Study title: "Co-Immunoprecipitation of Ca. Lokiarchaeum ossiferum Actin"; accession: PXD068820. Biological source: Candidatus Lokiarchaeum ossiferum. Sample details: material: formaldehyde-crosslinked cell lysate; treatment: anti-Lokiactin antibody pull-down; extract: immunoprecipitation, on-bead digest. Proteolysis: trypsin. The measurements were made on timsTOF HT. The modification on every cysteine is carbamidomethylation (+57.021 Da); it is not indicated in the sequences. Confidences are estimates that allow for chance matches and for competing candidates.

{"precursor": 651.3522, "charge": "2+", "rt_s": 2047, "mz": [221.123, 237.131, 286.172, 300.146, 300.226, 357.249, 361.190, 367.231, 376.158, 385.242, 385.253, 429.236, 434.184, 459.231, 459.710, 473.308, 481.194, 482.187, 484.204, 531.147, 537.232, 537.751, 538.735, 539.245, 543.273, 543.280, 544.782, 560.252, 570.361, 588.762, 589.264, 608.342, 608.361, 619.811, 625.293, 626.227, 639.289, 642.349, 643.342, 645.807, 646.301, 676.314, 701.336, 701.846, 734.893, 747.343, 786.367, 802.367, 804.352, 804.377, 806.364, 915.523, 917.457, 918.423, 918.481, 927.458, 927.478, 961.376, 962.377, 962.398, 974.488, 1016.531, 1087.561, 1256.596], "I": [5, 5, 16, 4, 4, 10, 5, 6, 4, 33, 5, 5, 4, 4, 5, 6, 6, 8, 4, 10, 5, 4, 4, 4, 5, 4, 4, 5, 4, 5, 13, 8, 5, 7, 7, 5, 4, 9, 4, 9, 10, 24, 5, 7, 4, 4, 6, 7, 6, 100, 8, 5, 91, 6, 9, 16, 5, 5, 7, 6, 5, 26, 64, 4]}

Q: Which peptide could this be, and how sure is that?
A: {"TIAVIGATEDPSK": "99%"}

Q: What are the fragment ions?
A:
286.172 → b3
357.249 → a4
367.231 → b4-H2O
385.242 → b4
459.231 → y9^2
642.349 → precursor-H2O^2
676.314 → y6
747.343 → y7
786.367 → y8-H2O
804.377 → y8
917.457 → y9
1016.531 → y10
1087.561 → y11